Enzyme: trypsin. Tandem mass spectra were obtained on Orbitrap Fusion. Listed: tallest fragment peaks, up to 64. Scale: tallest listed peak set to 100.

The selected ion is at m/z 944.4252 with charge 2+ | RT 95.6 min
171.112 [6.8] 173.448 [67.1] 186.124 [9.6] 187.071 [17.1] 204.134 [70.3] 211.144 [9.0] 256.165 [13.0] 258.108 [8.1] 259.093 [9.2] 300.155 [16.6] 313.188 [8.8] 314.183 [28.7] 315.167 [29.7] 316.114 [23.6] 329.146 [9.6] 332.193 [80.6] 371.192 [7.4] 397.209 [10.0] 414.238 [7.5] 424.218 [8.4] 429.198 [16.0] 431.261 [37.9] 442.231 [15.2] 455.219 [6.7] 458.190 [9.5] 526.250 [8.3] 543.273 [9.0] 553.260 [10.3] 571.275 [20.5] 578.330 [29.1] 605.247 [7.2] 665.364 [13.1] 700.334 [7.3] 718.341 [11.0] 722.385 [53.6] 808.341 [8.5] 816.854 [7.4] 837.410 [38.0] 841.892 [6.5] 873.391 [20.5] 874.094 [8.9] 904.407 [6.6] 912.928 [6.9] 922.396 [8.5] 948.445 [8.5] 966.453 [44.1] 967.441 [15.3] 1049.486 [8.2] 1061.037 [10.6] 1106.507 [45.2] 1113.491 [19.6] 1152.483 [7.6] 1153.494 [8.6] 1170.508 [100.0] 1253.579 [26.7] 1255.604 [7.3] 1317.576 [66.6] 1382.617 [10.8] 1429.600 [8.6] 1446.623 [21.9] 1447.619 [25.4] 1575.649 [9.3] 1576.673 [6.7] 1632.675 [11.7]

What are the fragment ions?
204.134 (y_2), 332.193 (y_3), 431.261 (y_4), 578.330 (y_5), 665.364 (y_6), 722.385 (y_7), 837.410 (y_8), 966.453 (y_9), 1113.491 (y_10), 1170.508 (y_11), 1317.576 (y_12), 1446.623 (y_13), 1575.649 (y_14), 1632.675 (y_15), 816.854 (y_15^2+), 873.391 (y_16^2+), 256.165 (b_3), 313.188 (b_4), 442.231 (b_5), 571.275 (b_6), 718.341 (b_7), 922.396 (b_9), 186.124 (y_2-H2O), 314.183 (y_3-H2O), 315.167 (y_3-NH3), 414.238 (y_4-NH3), 948.445 (y_9-H2O), 1049.486 (y_10-CH4SO), 1106.507 (y_11-CH4SO), 1153.494 (y_11-NH3), 1253.579 (y_12-CH4SO), 1382.617 (y_13-CH4SO), 1429.600 (y_13-NH3), 808.341 (y_15-NH3^2+), 424.218 (b_5-H2O), 553.260 (b_6-H2O), 700.334 (b_7-H2O), 171.112 (int LG), 187.071 (int GE), 259.093 (int EE), 300.155 (int LGE), 316.114 (int GEE), 371.192 (int ALGE), 429.198 (int LGEE), 1447.619 (y_13 isotope)

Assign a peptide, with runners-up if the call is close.
AALGEEFGM(ox)EDGSFVQGK
Conf.: 99%

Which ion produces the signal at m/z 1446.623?
m/z 1446.623 represents y_13, namely the last 13 residues (EFGMEDGSFVQGK), charge 1+.

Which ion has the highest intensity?
The identity of the m/z 1170.508 peak is y_11: the last 11 residues (GMEDGSFVQGK), charge 1+.

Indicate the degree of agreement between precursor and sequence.
The m/z should be 944.4251 in theory, so the error is +0.1 ppm.